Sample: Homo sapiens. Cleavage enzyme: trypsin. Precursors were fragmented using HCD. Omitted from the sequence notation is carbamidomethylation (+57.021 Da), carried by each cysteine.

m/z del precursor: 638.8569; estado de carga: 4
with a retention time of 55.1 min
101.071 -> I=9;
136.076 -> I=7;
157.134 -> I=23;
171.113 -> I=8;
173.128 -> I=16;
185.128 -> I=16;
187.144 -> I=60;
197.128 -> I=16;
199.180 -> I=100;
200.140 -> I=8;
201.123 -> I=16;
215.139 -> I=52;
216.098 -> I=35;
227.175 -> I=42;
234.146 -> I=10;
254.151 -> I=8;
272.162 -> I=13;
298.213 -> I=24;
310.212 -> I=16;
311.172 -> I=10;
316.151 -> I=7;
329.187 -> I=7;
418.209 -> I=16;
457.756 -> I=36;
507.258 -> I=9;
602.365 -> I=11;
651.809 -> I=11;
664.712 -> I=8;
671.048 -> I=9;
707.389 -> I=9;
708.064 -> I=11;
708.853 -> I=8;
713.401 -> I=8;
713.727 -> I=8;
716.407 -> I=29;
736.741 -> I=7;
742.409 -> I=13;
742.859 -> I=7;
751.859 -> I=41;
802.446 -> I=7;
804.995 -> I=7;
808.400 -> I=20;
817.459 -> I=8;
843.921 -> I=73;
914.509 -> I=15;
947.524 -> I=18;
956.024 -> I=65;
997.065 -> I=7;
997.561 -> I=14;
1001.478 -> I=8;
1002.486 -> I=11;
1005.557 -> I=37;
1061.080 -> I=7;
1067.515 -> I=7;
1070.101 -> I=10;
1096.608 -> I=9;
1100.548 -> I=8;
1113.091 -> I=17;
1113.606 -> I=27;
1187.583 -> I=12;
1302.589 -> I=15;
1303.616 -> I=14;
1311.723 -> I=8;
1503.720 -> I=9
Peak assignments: 602.365: y5; 716.407: y6; 817.459: y7; 914.509: y8; 457.756: y8²⁺; 956.024: y18²⁺; 1005.557: y19²⁺; 713.401: y20³⁺; 1113.091: y21²⁺; 742.409: y21³⁺; 215.139: b2; 947.524: y18-NH3²⁺; 1061.080: y20-NH3²⁺; 197.128: b2-H2O; 310.212: b3-H2O; 187.144: a2; 254.151: LGT-H2O internal; 272.162: LGT internal; 101.071: Imm-Q
Leading candidate: ITLSQVGDVLRALGTNPTNAEVRK (prob. 90%)
Mods: none; Calculated monoisotopic mass: 2551.4082 Da; Mass error: -3.8 ppm; Intensity explained: 37%; Cleavages seen: 9 of 23; From protein: Myosin light chain 1/3, skeletal muscle isoform (MYL1, P05976); Position in protein: 70-93; Organism: Homo sapiens; Measured neutral mass: 2551.398 Da; Order not fixed by the main ion series: I1-T2, G7-N16, A20-K24